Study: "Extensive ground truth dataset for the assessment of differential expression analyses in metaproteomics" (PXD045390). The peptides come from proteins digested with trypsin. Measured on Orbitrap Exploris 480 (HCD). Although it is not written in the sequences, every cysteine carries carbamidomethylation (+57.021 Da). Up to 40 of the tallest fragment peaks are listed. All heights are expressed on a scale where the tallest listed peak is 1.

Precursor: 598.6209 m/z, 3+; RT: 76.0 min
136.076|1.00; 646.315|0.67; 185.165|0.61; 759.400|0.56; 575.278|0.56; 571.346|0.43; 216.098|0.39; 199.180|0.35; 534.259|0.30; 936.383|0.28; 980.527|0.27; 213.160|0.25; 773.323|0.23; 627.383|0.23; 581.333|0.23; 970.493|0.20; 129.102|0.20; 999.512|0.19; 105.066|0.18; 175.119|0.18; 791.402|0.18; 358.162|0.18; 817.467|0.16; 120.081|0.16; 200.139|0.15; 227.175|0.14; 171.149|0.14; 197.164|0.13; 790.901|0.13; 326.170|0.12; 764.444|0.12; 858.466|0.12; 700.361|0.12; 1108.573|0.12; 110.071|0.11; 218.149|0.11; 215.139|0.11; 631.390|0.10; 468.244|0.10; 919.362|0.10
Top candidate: NLCEQGAYVLAGNADAK
Conf.: 90%
Modifications: only the fixed ones; Chemical formula: C75H120N22O27S; Calculated mass: 1792.8414 Da; Bonds covered: 6 of 16
Peak labels: 218.149 [y2 +AK], 575.278 [y6], 646.315 [y7 +A], 759.400 [y8 +L], 858.466 [y9 +V], 773.323 [b7], 936.383 [b8 +Y], 129.102 [y1-H2O], 919.362 [b8-NH3], 200.139 [a2], 136.076 [immonium Y]